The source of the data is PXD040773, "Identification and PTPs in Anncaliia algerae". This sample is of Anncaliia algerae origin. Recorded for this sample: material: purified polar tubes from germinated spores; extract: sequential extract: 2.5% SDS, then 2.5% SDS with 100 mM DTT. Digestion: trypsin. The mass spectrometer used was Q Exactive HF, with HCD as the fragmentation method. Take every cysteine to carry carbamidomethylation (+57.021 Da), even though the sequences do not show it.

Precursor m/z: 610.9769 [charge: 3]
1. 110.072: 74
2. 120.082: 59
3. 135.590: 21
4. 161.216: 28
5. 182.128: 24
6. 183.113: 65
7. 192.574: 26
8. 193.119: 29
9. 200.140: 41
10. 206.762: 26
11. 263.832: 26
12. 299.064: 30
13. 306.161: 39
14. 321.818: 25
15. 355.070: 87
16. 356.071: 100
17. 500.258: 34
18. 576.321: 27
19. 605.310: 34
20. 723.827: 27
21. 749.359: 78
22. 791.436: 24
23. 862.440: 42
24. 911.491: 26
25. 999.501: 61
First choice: QVDAATFVHLLNSEMR
Confidence in the match: 90%
Mods: none; Calculated monoisotopic mass: 1829.9094 Da; Bond coverage: 4 of 15; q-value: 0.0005; Protein: Hydroxymethylglutaryl-CoA synthase (H312_00316, A0A059F4S5); Organism: Anncaliia algerae; Order not fixed by the main ion series: Q1-V8, L11-E14, M15-R16
Ion assignments: 110.072: immonium H; 120.082: immonium F; 200.140: a2; 306.161: y2; 500.258: y8^2+; 605.310: parent-NH3^3+; 749.359: y6; 862.440: y7; 999.501: y8